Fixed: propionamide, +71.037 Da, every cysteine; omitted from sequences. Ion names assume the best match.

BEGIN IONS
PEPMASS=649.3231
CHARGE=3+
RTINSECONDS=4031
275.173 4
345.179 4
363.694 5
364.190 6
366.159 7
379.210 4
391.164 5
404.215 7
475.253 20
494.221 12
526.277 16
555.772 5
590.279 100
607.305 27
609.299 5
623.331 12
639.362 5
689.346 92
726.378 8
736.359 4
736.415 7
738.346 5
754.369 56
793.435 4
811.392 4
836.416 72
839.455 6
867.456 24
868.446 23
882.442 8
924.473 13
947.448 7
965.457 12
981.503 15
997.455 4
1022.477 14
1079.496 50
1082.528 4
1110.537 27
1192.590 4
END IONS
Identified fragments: y3 at 275.173 | y7++ at 345.179 | b3 at 366.159 | internal HQL at 379.210 | internal GGEF at 391.164 | y4 at 404.215 | y5 at 475.253 | b4 at 494.221 | internal HQLF at 526.277 | b10++ at 555.772 | y6 at 590.279 | b5 at 607.305 | internal PHQLF at 623.331 | y7 at 689.346 | a6 at 726.378 | b13++ at 736.359 | internal PHQLFI at 736.415 | b6 at 754.369 | y8 at 836.416 | a7 at 839.455 | b7 at 867.456 | b8 at 924.473 | y9-H2O at 947.448 | y9 at 965.457 | b9 at 981.503 | y10 at 1022.477 | y11 at 1079.496 | b10 at 1110.537 | y12 at 1192.590
Rank 1: MPHQLFIGGEFVDAEGAK, 0.99
Modifications: none; Calculated mass: 1944.9404 Da; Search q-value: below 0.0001; Residues whose order the peaks leave open: M1-H3, G16-K18

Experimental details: The sample was obtained from Homo sapiens. Experimental condition: material: cerebral cortex; clinical group: chronic traumatic encephalopathy; extract: sarkosyl-insoluble fraction. Protease for the digest: trypsin. What were the spectra measured on? timsTOF Pro.